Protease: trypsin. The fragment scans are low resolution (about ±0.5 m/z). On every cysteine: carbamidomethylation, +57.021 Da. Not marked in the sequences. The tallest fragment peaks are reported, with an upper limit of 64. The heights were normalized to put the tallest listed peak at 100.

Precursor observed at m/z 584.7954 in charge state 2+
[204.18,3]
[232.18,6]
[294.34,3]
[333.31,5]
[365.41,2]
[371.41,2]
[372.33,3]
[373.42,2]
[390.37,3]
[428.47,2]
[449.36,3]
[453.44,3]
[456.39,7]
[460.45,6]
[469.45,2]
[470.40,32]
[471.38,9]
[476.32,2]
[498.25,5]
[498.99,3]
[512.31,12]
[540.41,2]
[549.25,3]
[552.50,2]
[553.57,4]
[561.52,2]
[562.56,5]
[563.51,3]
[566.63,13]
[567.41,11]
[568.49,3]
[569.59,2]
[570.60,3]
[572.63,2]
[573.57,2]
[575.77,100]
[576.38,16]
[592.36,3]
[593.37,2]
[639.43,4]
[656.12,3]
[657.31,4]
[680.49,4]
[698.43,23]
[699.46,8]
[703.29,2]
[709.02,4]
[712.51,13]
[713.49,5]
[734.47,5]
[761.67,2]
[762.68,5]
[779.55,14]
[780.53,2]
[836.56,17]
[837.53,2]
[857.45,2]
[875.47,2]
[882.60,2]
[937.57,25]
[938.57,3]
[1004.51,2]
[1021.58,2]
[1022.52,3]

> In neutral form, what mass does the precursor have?
Multiplying (m/z − 1.00728) by 2 gives a neutral mass of 1167.576 Da.

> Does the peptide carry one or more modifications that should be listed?
Modifications to report: none.

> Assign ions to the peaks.
294.34 (y2 +FK); 365.41 (y3 +A); 512.31 (y4 +F); 779.55 (y7 +PGI); 836.56 (y8 +G); 937.57 (y9 +T); 232.18 (b2 +CA); 657.31 (b7); 875.47 (b9 +FA); 1022.52 (b10 +F); 639.43 (b7-H2O); 857.45 (b9-H2O); 1004.51 (b10-H2O); 204.18 (a2); 575.77 (prec-H2O²⁺); 780.53 (y7 iso1); 837.53 (y8 iso1); 938.57 (y9 iso1)

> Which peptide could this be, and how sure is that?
{"CATGPGIFAFK": "99%"}

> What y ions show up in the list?
y2, y3, y4, y7, y8 and y9.

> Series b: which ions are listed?
b2, b7, b9 and b10.